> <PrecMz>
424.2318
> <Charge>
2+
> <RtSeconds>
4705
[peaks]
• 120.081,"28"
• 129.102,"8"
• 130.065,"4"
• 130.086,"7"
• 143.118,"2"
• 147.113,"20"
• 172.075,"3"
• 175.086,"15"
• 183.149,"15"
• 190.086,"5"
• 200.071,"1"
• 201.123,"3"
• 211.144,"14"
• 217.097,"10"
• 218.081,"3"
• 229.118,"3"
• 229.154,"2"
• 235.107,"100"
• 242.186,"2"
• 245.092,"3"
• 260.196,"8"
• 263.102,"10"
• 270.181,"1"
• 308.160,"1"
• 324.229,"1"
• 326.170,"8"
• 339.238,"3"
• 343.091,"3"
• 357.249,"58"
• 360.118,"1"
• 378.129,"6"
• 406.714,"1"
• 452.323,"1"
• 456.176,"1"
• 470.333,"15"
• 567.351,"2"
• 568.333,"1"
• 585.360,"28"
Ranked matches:
1. DFDLPLK	0.99
Molecular formula: C40H62N8O12; Theoretical neutral mass: 846.4487 Da; Mass error: +0.4 ppm; Matched intensity: 87%; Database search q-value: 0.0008; Observed mass: 846.449 Da
Peak assignments: 147.11 -> y1, 260.20 -> y2, 357.25 -> y3, 470.33 -> y4, 585.36 -> y5, 263.10 -> b2, 378.13 -> b3, 129.10 -> y1-H2O, 130.09 -> y1-NH3, 242.19 -> y2-H2O, 339.24 -> y3-H2O, 452.32 -> y4-H2O, 567.35 -> y5-H2O, 568.33 -> y5-NH3, 245.09 -> b2-H2O, 360.12 -> b3-H2O, 235.11 -> a2, 183.15 -> LP-CO internal, 201.12 -> DL-CO internal, 211.14 -> LP internal, 229.12 -> DL internal, 324.23 -> LPL internal, 326.17 -> DLP internal, 120.08 -> F immonium

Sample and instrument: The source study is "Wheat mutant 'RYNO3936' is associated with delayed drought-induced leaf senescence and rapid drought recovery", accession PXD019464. Sample origin: Triticum aestivum. The digesting enzyme was trypsin. These spectra were measured on Orbitrap Fusion.